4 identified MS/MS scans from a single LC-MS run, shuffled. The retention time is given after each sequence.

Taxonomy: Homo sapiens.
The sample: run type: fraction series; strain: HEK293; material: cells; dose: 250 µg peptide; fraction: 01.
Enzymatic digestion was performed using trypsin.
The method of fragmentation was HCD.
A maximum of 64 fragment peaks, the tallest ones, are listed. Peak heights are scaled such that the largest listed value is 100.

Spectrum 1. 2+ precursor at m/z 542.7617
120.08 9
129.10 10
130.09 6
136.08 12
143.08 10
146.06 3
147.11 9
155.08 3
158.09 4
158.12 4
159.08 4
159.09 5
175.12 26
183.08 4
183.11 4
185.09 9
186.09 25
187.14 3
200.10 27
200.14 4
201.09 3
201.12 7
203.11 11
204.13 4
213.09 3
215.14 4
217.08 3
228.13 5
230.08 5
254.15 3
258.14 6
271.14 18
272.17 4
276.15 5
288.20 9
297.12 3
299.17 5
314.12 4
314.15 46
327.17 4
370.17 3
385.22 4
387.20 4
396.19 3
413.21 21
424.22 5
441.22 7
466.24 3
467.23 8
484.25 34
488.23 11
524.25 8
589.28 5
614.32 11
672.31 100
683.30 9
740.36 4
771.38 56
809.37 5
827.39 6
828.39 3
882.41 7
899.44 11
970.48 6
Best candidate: [Carbamyl]-AAQVMGPPDR
Match confidence: 0.99
Interpreted peaks:
* 175.12 = y1
* 387.20 = y3
* 484.25 = y4
* 271.14 = y5^2+
* 672.31 = y6
* 771.38 = y7
* 899.44 = y8
* 970.48 = y9
* 186.09 = b2
* 314.15 = b3
* 413.21 = b4
* 370.17 = y3-17
* 466.24 = y4-18
* 467.23 = y4-17
* 524.25 = y5-17
* 882.41 = y8-17
* 441.22 = y8-18^2+
* 297.12 = b3-17
* 396.19 = b4-17
* 158.09 = a2
* 385.22 = a4
* 155.08 = int(GP)
* 185.09 = int(PD-28)
* 200.10 = int(AQ)
* 200.14 = int(QV-28)
* 213.09 = int(PD)
* 228.13 = int(QV)
* 299.17 = int(AQV)
RT: 74.0 min

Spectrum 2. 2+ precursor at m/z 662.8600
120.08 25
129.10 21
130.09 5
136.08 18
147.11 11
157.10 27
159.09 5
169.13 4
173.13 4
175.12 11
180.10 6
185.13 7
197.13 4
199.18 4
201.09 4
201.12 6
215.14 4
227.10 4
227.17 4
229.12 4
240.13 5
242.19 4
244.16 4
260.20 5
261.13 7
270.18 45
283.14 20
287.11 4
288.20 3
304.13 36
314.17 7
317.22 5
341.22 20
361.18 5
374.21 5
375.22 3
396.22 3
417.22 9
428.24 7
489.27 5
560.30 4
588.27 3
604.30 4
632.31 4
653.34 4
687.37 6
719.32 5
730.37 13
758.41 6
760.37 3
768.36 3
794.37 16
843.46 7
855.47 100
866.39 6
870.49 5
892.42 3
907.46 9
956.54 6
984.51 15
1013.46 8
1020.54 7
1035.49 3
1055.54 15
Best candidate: [Carbamyl]-LLAEPAGGLVGER
Match confidence: 0.99
Interpreted peaks:
* 175.12 = y1
* 361.18 = y3
* 687.37 = y7
* 758.41 = y8
* 855.47 = y9
* 428.24 = y9^2+
* 984.51 = y10
* 1055.54 = y11
* 157.10 = b1
* 270.18 = b2
* 341.22 = b3
* 129.10 = a1
* 242.19 = a2
* 185.13 = int(LA)
* 201.09 = int(AE)
* 227.10 = int(EP)
* 314.17 = int(LAE)
* 396.22 = int(PAGGL)
RT: 156.1 min

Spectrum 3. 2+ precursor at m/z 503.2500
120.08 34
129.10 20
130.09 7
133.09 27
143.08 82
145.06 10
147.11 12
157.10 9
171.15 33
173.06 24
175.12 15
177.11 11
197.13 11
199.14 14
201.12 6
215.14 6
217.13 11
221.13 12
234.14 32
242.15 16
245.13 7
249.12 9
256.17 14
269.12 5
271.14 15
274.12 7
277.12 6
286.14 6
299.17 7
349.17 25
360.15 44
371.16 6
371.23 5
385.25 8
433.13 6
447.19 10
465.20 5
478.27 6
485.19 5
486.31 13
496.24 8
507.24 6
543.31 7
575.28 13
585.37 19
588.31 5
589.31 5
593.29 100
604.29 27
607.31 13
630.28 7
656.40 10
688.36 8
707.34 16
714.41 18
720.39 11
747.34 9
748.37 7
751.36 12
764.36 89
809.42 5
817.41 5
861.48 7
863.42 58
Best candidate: [Carbamyl]-VVGNPFDSK
Match confidence: 0.99
Interpreted peaks:
* 147.11 = y1
* 234.14 = y2
* 349.17 = y3
* 496.24 = y4
* 593.29 = y5
* 707.34 = y6
* 764.36 = y7
* 863.42 = y8
* 143.08 = b1
* 242.15 = b2
* 299.17 = b3
* 129.10 = y1-18
* 130.09 = y1-17
* 575.28 = y5-18
* 157.10 = int(VG)
* 217.13 = int(PF-28)
* 245.13 = int(PF)
* 269.12 = int(GNP)
* 271.14 = int(VGN)
* 360.15 = int(PFD)
* 447.19 = int(PFDS)
* 120.08 = F immonium
RT: 118.9 min

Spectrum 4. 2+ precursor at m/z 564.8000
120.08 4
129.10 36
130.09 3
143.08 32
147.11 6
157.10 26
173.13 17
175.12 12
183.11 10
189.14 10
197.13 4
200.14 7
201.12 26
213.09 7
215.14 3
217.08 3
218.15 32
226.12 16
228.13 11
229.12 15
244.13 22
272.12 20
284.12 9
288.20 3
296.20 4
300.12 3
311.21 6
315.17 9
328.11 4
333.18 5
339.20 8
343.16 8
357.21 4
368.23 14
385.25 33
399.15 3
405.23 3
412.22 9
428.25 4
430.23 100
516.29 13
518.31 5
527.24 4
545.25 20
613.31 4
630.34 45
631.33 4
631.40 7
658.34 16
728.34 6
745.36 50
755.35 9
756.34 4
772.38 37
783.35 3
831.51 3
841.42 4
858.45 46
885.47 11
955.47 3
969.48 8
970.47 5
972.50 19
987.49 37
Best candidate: [Carbamyl]-LSLNIDPDAK
Match confidence: 0.90
Interpreted peaks:
* 147.11 = y1
* 218.15 = y2
* 333.18 = y3
* 430.23 = y4
* 545.25 = y5
* 658.34 = y6
* 772.38 = y7
* 885.47 = y8
* 972.50 = y9
* 157.10 = b1
* 244.13 = b2
* 357.21 = b3
* 130.09 = y1-17
* 200.14 = y2-18
* 201.12 = y2-17
* 315.17 = y3-18
* 412.22 = y4-18
* 527.24 = y5-18
* 755.35 = y7-17
* 955.47 = y9-17
* 226.12 = b2-18
* 339.20 = b3-18
* 129.10 = a1
* 213.09 = int(DP)
* 228.13 = int(LN)
* 229.12 = int(ID)
* 284.12 = int(PDA)
* 328.11 = int(DPD)
* 343.16 = int(NID)
* 428.25 = int(SLNI)
RT: 137.7 min